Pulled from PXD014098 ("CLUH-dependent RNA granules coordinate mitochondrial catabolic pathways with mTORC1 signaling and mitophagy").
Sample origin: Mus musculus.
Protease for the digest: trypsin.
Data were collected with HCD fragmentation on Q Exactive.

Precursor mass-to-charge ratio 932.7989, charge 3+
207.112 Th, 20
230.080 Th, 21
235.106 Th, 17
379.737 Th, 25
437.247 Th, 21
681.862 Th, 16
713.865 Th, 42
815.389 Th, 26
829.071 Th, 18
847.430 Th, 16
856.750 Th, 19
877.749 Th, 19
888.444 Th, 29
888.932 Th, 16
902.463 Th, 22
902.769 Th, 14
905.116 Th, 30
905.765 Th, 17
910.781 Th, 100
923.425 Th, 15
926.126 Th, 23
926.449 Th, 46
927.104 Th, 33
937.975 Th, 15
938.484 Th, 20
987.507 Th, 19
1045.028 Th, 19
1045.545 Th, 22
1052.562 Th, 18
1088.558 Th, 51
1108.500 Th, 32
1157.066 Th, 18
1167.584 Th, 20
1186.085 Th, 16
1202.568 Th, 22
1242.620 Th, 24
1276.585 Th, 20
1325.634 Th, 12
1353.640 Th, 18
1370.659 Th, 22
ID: M(ox)EVQRRPWLVDYGESGEQVAGFVK
Probability: 60%
Not ruled out: none in contention
Observed mass: 2795.375 Da
Fragment annotation: y13 (1370.659), b11 2+ (713.865), b21 2+ (1202.568), b23 2+ +FV (1325.634), y13-NH3 (1353.640), b13-NH3 2+ (815.389), b15-NH3 2+ (923.425)